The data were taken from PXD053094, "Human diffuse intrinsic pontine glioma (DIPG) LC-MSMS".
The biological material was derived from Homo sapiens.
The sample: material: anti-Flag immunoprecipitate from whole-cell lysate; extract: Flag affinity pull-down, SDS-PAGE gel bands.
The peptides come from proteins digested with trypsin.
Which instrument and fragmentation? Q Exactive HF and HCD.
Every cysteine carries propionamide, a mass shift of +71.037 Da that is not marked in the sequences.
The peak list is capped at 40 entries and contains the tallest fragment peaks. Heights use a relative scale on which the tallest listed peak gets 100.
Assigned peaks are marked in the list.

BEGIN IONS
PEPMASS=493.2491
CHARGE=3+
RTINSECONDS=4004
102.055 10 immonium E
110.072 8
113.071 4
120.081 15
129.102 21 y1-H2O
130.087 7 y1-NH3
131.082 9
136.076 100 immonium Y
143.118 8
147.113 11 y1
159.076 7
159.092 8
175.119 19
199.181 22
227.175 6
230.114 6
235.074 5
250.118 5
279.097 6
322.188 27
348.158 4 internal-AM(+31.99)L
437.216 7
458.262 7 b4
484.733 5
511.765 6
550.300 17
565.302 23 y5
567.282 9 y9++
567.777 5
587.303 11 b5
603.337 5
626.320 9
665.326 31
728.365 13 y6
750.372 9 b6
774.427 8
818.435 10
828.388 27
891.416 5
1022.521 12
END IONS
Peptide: KSEIEYYAM(+31.99)LAK
Certainty: fairly confident
Modifications: dioxidation on M9
Elemental formula: C66H104N14O22S
Explained intensity: 43%
Bonds covered: 6 of 11
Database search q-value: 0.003
Protein match: Large ribosomal subunit protein eL30 (RPL30, P62888)
Protein's organism: Homo sapiens
Order taken from the database: K1-E3, A8-A11